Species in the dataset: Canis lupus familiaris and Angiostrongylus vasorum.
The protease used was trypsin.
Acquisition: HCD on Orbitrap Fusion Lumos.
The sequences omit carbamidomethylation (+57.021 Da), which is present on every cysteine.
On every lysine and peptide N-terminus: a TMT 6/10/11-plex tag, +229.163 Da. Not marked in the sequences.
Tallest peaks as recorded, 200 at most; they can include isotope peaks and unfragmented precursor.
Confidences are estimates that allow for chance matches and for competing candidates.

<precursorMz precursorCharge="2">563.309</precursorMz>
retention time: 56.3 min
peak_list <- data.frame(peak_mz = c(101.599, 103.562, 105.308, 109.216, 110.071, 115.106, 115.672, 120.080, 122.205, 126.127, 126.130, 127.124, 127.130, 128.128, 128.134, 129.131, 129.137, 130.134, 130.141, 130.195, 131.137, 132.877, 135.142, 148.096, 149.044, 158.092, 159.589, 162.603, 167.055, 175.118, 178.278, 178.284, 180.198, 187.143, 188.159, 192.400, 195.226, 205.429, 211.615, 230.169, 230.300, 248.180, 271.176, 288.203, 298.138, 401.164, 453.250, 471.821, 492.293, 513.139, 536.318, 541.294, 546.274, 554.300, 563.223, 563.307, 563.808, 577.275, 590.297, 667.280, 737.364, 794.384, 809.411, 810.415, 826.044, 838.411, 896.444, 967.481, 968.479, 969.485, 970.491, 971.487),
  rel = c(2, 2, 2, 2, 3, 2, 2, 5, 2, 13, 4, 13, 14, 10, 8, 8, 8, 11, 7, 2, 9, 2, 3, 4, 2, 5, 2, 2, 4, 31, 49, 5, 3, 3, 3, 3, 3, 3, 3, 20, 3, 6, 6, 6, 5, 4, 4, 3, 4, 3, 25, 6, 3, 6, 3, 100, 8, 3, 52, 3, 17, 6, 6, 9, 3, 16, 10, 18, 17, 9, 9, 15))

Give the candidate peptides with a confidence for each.
SGTDFTLR (98%)

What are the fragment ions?
immonium F = 120.080, reporter ion = 126.127, reporter ion = 126.130, reporter ion = 127.124, reporter ion = 127.130, reporter ion = 128.128, reporter ion = 128.134, reporter ion = 129.131, reporter ion = 129.137, reporter ion = 130.134, reporter ion = 130.141, reporter ion = 131.137, y1-NH3 = 158.092, y1 = 175.118, tag ion = 230.169, y2-NH3 = 271.176, y2 = 288.203, y4 = 536.318, parent-H2O^2+ = 554.300, parent^2+ = 563.307, parent^2+ 13C = 563.808, b4 = 590.297, b5 = 737.364, y7 = 809.411, a6 = 810.415, b6 = 838.411

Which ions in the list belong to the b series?
b4, b5 and b6.